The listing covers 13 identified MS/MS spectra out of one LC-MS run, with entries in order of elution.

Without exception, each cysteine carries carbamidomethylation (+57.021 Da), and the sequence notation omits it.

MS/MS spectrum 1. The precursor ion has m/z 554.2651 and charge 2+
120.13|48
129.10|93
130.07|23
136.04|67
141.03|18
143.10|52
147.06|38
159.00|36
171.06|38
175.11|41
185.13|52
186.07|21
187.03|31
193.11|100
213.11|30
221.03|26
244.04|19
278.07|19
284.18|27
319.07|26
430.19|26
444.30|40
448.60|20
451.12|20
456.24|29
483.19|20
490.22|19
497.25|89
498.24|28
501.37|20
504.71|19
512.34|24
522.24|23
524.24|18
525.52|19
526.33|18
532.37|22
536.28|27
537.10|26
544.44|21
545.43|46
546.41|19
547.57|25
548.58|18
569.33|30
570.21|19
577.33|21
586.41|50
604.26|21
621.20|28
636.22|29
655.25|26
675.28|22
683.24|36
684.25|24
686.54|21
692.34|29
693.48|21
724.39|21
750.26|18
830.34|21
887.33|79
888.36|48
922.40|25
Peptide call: GYGFNLHGDK
Probability correct: 99%
Next best: n/a
Monoisotopic mass: 1106.5145 Da | Precursor mass error: +1.0 ppm | Backbone bonds with an ion: 7 of 9 | Protein match: PDZ domain-containing protein (A0A913X7D8) | Observed mass: 1106.516 Da
Explained peaks: 147.06: y1; 319.07: y3; 456.24: y4; 569.33: y5; 683.24: y6; 830.34: y7; 887.33: y8; 444.30: y8^2; 221.03: b2; 278.07: b3; 129.10: y1-H2O; 244.04: y2-H2O; 522.24: b5-NH3; 193.11: a2; 545.43: precursor-H2O^2; 120.13: immonium F; 136.04: immonium Y; 888.36: y8+i

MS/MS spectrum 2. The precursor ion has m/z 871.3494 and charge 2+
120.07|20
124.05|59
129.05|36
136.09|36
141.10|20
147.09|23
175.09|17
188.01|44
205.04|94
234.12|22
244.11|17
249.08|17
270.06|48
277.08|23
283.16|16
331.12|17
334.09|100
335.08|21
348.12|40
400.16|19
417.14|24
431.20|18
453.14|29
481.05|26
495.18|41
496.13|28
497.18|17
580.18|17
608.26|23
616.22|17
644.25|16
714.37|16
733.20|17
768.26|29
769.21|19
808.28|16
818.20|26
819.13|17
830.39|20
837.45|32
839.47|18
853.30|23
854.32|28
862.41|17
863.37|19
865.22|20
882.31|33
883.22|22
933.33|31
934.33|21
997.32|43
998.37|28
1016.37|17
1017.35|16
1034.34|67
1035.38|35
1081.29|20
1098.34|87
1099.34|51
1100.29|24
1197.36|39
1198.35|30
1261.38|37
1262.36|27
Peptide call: GM[Oxidation]EFYTDNCLM[Oxidation]NSK
Probability correct: 99%
Next best: n/a
Monoisotopic mass: 1740.6793 Da | Precursor mass error: +2.8 ppm | Backbone bonds with an ion: 12 of 13 | Protein match: Uncharacterized protein (A0A913YV72) | Observed mass: 1740.684 Da
Explained peaks: 147.09: y1; 234.12: y2; 348.12: y3; 495.18: y4; 608.26: y5; 768.26: y6; 882.31: y7; 997.32: y8; 1098.34: y9; 1261.38: y10; 205.04: b2; 334.09: b3; 481.05: b4; 644.25: b5; 129.05: y1-H2O; 331.12: y3-NH3; 453.14: a4; 616.22: a5; 862.41: precursor-H2O^2; 120.07: immonium F; 136.09: immonium Y; 883.22: y7+i; 998.37: y8+i; 1099.34: y9+i; 1262.36: y10+i

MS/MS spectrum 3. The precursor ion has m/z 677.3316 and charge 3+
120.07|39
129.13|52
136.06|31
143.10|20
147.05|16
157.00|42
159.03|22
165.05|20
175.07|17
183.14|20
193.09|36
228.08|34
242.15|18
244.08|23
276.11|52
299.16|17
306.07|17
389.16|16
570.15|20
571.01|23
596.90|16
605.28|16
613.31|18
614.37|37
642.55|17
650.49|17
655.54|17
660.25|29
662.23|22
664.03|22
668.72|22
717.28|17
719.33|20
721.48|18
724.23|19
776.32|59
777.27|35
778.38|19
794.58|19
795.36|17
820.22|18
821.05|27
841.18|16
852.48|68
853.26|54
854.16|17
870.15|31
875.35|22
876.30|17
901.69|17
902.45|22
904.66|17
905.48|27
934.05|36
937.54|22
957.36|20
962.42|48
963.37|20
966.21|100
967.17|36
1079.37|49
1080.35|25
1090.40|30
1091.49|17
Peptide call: VGAVDM[Oxidation]DVHQSVGGPYNIR
Probability correct: 99%
Next best: n/a
Monoisotopic mass: 2028.9687 Da | Precursor mass error: +2.1 ppm | Backbone bonds with an ion: 14 of 18 | Protein match: protein disulfide-isomerase (A0A913WX66) | Observed mass: 2028.973 Da
Explained peaks: 175.07: y1; 662.23: y5; 719.33: y6; 776.32: y7; 875.35: y8; 962.42: y9; 1090.40: y10; 614.37: y11^2; 664.03: y12^2; 721.48: y13^2; 852.48: y15^2; 937.54: y17^2; 966.21: y18^2; 157.00: b2; 228.08: b3; 605.28: y11-H2O^2; 724.23: b15-H2O^2; 129.13: a2; 299.16: a4; 136.06: immonium Y; 777.27: y7+i; 963.37: y9+i; 1091.49: y10+i

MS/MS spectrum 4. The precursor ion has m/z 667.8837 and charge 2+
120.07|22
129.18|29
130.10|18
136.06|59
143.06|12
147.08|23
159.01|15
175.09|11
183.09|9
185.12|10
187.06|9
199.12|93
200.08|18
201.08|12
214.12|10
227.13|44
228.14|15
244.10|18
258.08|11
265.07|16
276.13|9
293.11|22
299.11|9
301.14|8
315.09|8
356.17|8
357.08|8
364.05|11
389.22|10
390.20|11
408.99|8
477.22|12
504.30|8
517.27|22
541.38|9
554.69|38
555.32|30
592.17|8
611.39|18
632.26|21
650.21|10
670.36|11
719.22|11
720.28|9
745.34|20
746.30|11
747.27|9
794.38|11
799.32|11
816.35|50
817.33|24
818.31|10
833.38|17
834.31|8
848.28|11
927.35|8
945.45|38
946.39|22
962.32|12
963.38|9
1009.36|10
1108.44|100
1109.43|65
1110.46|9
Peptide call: LIYEAIDKLEK
Probability correct: 99%
Next best: n/a
Monoisotopic mass: 1333.7493 Da | Precursor mass error: +2.6 ppm | Backbone bonds with an ion: 10 of 10 | Observed mass: 1333.753 Da
Explained peaks: 147.08: y1; 276.13: y2; 389.22: y3; 517.27: y4; 632.26: y5; 745.34: y6; 816.35: y7; 945.45: y8; 1108.44: y9; 554.69: y9^2; 611.39: y10^2; 227.13: b2; 390.20: b3; 258.08: y2-H2O; 799.32: y7-NH3; 199.12: a2; 136.06: immonium Y; 746.30: y6+i; 817.33: y7+i; 1109.43: y9+i

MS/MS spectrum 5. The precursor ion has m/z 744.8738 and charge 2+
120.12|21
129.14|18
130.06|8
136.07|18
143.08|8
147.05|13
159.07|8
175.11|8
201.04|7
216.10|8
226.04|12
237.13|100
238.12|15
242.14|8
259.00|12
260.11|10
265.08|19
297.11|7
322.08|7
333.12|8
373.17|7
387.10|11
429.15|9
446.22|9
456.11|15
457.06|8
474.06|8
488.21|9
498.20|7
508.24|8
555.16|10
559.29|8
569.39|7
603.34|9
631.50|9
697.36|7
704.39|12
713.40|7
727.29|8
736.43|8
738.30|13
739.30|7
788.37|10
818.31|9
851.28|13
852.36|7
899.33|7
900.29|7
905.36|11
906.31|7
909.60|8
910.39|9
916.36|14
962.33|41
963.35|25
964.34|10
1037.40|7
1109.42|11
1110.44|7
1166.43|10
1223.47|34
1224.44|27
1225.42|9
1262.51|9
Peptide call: [Gln->pyro-Glu]-QM[Oxidation]QSVQTQLLDAK
Probability correct: 99%
Next best: n/a
Monoisotopic mass: 1487.7290 Da | Precursor mass error: +2.7 ppm | Backbone bonds with an ion: 9 of 12 | Protein match: Uncharacterized protein (A0A913XA20) | Observed mass: 1487.733 Da
Explained peaks: 147.05: y1; 333.12: y3; 446.22: y4; 559.29: y5; 788.37: y7; 916.36: y8; 508.24: y9^2; 259.00: b2; 387.10: b3; 474.06: b4; 129.14: y1-H2O; 201.04: y2-NH3; 429.15: y4-NH3; 899.33: y8-NH3; 242.14: b2-NH3; 456.11: b4-H2O; 555.16: b5-H2O

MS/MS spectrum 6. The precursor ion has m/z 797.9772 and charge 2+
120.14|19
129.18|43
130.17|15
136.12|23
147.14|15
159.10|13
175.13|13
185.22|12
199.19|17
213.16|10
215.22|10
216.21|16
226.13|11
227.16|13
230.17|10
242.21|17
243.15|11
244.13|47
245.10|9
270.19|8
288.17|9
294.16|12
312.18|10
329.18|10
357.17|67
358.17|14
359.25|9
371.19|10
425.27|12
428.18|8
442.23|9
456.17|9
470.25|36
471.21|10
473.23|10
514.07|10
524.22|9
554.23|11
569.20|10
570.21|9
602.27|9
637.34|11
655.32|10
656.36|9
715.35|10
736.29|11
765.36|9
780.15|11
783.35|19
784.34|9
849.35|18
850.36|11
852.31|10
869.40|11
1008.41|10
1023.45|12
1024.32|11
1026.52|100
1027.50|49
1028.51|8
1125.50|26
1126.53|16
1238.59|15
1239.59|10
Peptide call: NELLVPTILETKPK
Probability correct: 99%
Next best: n/a
Monoisotopic mass: 1593.9342 Da | Precursor mass error: +3.6 ppm | Backbone bonds with an ion: 7 of 13 | Protein match: FAS1 domain-containing protein (A0A913XT28) | Observed mass: 1593.940 Da
Explained peaks: 147.14: y1; 473.23: y4; 602.27: y5; 715.35: y6; 1026.52: y9; 514.07: y9^2; 1125.50: y10; 1238.59: y11; 357.17: b3; 470.25: b4; 569.20: b5; 129.18: y1-H2O; 216.21: a2; 329.18: a3; 442.23: a4; 226.13: b2-H2O or y2-H2O; 227.16: b2-NH3 or y2-NH3; 244.13: y2 or b2; 456.17: y4-NH3 or y8-H2O^2; 358.17: b3+i; 471.21: b4+i; 1027.50: y9+i; 1126.53: y10+i; 1239.59: y11+i

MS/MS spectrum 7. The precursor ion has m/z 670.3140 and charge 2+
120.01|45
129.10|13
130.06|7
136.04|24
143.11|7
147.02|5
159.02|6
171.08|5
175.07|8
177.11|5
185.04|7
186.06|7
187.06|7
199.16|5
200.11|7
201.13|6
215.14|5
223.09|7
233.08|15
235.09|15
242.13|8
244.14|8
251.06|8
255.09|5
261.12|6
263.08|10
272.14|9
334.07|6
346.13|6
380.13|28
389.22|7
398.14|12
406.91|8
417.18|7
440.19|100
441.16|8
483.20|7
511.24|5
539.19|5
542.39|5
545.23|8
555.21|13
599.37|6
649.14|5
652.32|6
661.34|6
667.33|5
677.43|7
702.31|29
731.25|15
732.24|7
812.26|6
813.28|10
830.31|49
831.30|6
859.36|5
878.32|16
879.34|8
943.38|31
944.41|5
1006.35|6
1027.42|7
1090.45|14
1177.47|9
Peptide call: DFAQFWQAGGGR
Probability correct: 99%
Next best: n/a
Monoisotopic mass: 1338.6105 Da | Precursor mass error: +2.2 ppm | Backbone bonds with an ion: 8 of 11 | Protein match: VWFD domain-containing protein (A0A913X1E2) | Observed mass: 1338.613 Da
Explained peaks: 175.07: y1; 346.13: y4; 417.18: y5; 545.23: y6; 731.25: y7; 878.32: y8; 440.19: y8^2; 1006.35: y9; 539.19: y10^2; 263.08: b2; 334.07: b3; 215.14: y2-NH3; 272.14: y3-NH3; 1090.45: b10-H2O; 235.09: a2; 661.34: precursor-H2O^2; 120.01: immonium F; 159.02: immonium W; 732.24: y7+i; 879.34: y8+i

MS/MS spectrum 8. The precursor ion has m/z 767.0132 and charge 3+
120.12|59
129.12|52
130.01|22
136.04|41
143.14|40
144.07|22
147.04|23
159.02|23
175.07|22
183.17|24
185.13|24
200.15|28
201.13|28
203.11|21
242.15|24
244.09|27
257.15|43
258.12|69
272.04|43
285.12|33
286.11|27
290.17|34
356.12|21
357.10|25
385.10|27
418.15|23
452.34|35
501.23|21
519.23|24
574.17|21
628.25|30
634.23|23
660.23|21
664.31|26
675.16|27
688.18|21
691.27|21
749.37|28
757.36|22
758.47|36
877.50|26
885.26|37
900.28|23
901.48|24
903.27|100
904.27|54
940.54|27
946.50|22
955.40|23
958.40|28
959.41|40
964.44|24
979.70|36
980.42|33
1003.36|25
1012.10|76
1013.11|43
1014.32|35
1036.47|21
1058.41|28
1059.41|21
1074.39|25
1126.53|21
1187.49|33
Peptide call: ECLQEFLNSFQPGDDKDEK
Probability correct: 99%
Next best: n/a
Monoisotopic mass: 2298.0110 Da | Precursor mass error: +2.9 ppm | Backbone bonds with an ion: 9 of 18 | Protein match: EF-hand domain-containing protein (A0A913YI27) | Observed mass: 2298.018 Da
Explained peaks: 147.04: y1; 519.23: y4; 634.23: y5; 749.37: y6; 903.27: y8; 452.34: y8^2; 885.26: y15^2; 290.17: b2; 660.23: b5; 955.40: b16^2; 129.12: y1-H2O; 501.23: y4-H2O; 272.04: b2-H2O; 385.10: b3-H2O; 120.12: immonium F; 904.27: y8+i

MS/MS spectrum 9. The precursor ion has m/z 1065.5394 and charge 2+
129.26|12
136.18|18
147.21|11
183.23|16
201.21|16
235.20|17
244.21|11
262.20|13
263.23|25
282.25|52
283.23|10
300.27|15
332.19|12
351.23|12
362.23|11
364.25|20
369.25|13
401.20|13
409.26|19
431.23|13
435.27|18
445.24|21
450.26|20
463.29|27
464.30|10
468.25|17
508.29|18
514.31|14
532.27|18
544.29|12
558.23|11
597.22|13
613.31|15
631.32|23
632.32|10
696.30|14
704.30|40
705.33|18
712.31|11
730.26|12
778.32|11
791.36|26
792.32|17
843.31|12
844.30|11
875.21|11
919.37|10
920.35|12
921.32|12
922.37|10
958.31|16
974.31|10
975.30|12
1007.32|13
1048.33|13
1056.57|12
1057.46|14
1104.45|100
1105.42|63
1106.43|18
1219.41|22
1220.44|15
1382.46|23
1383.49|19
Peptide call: VTVYVSVYDPSESPVVFDK
Probability correct: 99%
Next best: n/a
Monoisotopic mass: 2129.0569 Da | Precursor mass error: +3.5 ppm | Backbone bonds with an ion: 14 of 18 | Protein match: Uncharacterized protein (A0A913X7I8) | Observed mass: 2129.064 Da
Explained peaks: 147.21: y1; 262.20: y2; 409.26: y3; 508.29: y4; 704.30: y6; 791.36: y7; 920.35: y8; 1007.32: y9; 1104.45: y10; 1219.41: y11; 1382.46: y12; 201.21: b2; 300.27: b3; 463.29: b4; 282.25: b3-H2O; 445.24: b4-H2O; 544.29: b5-H2O; 631.32: b6-H2O; 730.26: b7-H2O; 435.27: a4; 1056.57: precursor-H2O^2; 136.18: immonium Y; 464.30: b4+i; 632.32: b6-H2O+i; 705.33: y6+i; 792.32: y7+i; 1105.42: y10+i; 1220.44: y11+i; 1383.49: y12+i

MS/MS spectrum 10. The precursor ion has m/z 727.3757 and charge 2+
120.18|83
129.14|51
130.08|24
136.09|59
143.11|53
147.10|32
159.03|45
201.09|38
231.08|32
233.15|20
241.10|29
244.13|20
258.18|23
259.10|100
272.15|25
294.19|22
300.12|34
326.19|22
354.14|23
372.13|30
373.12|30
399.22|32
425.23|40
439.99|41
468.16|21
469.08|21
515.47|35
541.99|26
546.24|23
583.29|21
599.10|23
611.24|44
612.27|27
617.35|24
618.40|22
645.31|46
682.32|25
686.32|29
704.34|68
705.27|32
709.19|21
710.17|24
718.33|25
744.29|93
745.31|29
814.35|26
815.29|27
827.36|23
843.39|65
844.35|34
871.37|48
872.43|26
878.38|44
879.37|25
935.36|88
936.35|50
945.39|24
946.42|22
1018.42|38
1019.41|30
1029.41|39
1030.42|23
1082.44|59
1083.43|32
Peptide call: EEIFGPVM[Oxidation]QIFK
Probability correct: 99%
Next best: n/a
Monoisotopic mass: 1452.7323 Da | Precursor mass error: +3.1 ppm | Backbone bonds with an ion: 7 of 11 | Protein match: aldehyde dehydrogenase (NAD(+)) (A0A913Y8K8) | Observed mass: 1452.737 Da
Explained peaks: 147.10: y1; 294.19: y2; 682.32: y5; 878.38: y7; 439.99: y7^2; 935.36: y8; 468.16: y8^2; 1082.44: y9; 541.99: y9^2; 259.10: b2; 372.13: b3; 241.10: b2-H2O; 354.14: b3-H2O; 1029.41: b9-H2O; 231.08: a2; 718.33: precursor-H2O^2; 120.18: immonium F; 879.37: y7+i; 936.35: y8+i; 1030.42: b9-H2O+i; 1083.43: y9+i

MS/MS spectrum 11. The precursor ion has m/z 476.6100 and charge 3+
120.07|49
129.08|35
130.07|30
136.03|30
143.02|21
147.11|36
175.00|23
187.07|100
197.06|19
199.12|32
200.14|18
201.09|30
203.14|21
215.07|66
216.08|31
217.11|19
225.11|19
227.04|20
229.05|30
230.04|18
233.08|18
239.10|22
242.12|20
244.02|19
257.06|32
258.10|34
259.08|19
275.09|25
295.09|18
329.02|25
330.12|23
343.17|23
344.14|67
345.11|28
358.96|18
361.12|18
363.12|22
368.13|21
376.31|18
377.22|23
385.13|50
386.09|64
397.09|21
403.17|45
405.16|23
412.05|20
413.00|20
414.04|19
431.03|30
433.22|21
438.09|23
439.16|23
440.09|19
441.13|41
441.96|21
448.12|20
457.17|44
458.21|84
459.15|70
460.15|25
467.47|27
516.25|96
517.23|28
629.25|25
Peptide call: TLEIIDNLLQQK
Probability correct: 99%
Next best: n/a
Monoisotopic mass: 1426.8031 Da | Precursor mass error: +3.5 ppm | Backbone bonds with an ion: 9 of 11 | Protein match: Glutathione S-transferase (A0A913YUY3) | Observed mass: 1426.808 Da
Explained peaks: 147.11: y1; 275.09: y2; 403.17: y3; 516.25: y4; 629.25: y5; 215.07: b2; 344.14: b3; 457.17: b4; 343.17: b6^2; 129.08: y1-H2O; 257.06: y2-H2O; 385.13: y3-H2O; 197.06: b2-H2O; 187.07: a2; 517.23: y4+i

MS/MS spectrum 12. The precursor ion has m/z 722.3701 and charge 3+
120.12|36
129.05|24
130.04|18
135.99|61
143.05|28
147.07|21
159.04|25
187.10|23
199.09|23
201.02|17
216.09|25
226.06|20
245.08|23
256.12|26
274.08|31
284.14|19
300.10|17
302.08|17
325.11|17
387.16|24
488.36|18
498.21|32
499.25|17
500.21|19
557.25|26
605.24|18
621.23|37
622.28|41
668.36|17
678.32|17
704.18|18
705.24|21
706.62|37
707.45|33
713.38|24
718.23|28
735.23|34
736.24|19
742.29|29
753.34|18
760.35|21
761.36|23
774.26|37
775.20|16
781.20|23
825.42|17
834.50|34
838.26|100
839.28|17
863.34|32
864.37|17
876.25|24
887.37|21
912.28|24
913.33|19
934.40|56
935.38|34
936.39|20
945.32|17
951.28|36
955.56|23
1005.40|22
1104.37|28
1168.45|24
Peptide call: AALPTIGEPM[Oxidation]YAAQLDNFVK
Probability correct: 99%
Next best: n/a
Monoisotopic mass: 2164.0874 Da | Precursor mass error: +0.5 ppm | Backbone bonds with an ion: 11 of 19 | Protein match: Talin (A0A913YQ65) | Observed mass: 2164.088 Da
Explained peaks: 147.07: y1; 622.28: y5; 735.23: y6; 863.34: y7; 934.40: y8; 1005.40: y9; 1168.45: y10; 955.56: y17^2; 143.05: b2; 256.12: b3; 753.34: b8; 887.37: b17^2; 129.05: y1-H2O; 605.24: y5-NH3; 325.11: a4; 120.12: immonium F; 135.99: immonium Y; 736.24: y6+i; 864.37: y7+i; 935.38: y8+i

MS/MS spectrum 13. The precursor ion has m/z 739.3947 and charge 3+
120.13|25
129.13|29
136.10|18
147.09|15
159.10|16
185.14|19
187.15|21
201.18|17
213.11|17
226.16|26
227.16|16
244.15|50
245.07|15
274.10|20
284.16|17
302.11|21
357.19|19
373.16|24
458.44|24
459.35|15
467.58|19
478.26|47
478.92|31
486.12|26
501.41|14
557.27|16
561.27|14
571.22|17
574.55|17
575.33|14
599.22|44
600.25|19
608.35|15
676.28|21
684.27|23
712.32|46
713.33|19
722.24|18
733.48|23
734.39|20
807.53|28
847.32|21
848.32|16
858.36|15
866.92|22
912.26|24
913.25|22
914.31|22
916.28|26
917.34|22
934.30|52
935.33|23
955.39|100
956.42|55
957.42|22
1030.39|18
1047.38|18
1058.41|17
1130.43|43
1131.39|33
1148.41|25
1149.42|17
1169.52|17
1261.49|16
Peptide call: KGDFLDGNSLTLPDCILLPK
Probability correct: 99%
Next best: n/a
Monoisotopic mass: 2215.1559 Da | Precursor mass error: +2.9 ppm | Backbone bonds with an ion: 10 of 19 | Protein match: GST C-terminal domain-containing protein (A0A913XD48) | Observed mass: 2215.162 Da
Explained peaks: 147.09: y1; 244.15: y2; 357.19: y3; 858.36: y7; 955.39: y8; 478.26: y8^2; 1169.52: y10; 561.27: b5; 847.32: b8; 934.30: b9; 467.58: b9^2; 1047.38: b10; 1148.41: b11; 574.55: b11^2; 1261.49: b12; 916.28: b9-H2O; 1130.43: b11-H2O; 676.28: b6 or y12-H2O^2; 935.33: b9+i; 956.42: y8+i; 1131.39: b11-H2O+i; 1149.42: b11+i

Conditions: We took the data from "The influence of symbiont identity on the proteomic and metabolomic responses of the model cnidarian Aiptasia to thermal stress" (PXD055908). The biological material was derived from Exaiptasia diaphana. Host fraction separated from symbionts by centrifugation, freeze-dried; proteins from metabolite-extraction pellet by filter-aided prep (SDC, reduction, alkylation, trypsin), C18 desalting; nanoLC C18 gradient, Orbitrap Fusion Lumos DDA top-20 HCD, ion-trap MS2. Sample details: material: host tissue fraction (symbionts removed). The digest was prepared with trypsin. Acquisition details: instrument Orbitrap Fusion Lumos, fragmentation HCD. Fragment m/z values are accurate only to about 0.5.